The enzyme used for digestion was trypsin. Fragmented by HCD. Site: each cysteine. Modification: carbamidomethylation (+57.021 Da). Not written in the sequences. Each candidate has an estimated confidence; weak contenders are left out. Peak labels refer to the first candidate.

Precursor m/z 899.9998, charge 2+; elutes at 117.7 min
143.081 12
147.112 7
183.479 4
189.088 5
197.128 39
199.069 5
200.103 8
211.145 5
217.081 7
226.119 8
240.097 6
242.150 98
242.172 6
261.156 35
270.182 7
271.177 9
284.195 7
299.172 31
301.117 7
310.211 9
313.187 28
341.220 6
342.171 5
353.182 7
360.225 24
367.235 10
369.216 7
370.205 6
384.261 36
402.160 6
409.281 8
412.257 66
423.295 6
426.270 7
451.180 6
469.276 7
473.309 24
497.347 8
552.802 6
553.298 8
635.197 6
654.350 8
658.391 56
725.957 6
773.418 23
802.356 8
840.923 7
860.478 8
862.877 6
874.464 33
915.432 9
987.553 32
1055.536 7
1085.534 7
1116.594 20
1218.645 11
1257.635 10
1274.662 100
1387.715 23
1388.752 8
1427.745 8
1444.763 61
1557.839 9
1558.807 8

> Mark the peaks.
y1 147.112, y2 261.156, y3 360.225, y4 473.309, y6 658.391, y7 773.418, y8 874.464, y9 987.553, y10 1116.594, y12 1274.662, y14 1444.763, y15 1557.839, b2 143.081, b3 242.150, b5 412.257, y12-NH3 1257.635, y14-NH3 1427.745, a5 384.261, int. TD-CO 189.088, int. TD 217.081, int. VLG 270.182, int. AVL 284.195, int. GQI 299.172, int. DGQ 301.117, int. QIV 341.220, int. TDGQ 402.160

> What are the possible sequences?
AAVLGIGTELTDGQIVNK [0.99]